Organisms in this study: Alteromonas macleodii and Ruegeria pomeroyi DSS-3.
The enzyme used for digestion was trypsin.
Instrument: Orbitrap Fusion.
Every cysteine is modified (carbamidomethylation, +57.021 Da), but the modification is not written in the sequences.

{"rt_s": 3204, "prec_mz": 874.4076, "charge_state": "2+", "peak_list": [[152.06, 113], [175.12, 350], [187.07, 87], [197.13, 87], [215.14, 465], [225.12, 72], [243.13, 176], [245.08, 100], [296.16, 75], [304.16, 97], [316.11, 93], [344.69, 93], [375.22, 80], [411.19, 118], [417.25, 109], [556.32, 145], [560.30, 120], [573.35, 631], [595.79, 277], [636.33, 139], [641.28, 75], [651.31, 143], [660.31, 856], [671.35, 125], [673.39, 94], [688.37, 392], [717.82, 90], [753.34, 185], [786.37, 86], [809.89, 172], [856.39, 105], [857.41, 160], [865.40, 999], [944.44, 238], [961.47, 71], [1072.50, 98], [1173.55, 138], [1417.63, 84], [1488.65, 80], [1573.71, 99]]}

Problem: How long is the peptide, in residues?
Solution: It contains 15 residues.

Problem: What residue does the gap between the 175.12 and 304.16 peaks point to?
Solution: The difference is 129.04, which corresponds to glutamate (E), residue mass 129.04.

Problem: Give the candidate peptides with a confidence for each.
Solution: EIADETQSADDLRER 0.99

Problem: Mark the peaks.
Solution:
175.12  y1
187.07  int(AD)
215.14  a2
225.12  b2-H2O
243.13  b2
245.08  int(DE)
296.16  b3-H2O
304.16  y2
316.11  int(ADE)
411.19  b4-H2O
556.32  y4-NH3
573.35  y4
595.79  y10++
641.28  b6-H2O
651.31  y11-H2O++
660.31  y11++
671.35  y5-NH3
688.37  y5
717.82  y12++
753.34  y13++
786.37  y6-NH3
809.89  y14++
857.41  y7-NH3
865.40  p-H2O++
944.44  y8-NH3
961.47  y8
1072.50  y9-NH3
1173.55  y10-NH3
1417.63  y12-NH3
1488.65  y13-NH3

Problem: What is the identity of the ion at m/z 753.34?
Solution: m/z 753.34 represents y13++, namely the last 13 residues (ADETQSADDLRER), charge 2+.

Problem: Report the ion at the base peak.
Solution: m/z 865.40, ion p-H2O++, the whole peptide after loss of water.

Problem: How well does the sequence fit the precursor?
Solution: Calc. m/z 874.4083, error -0.8 ppm.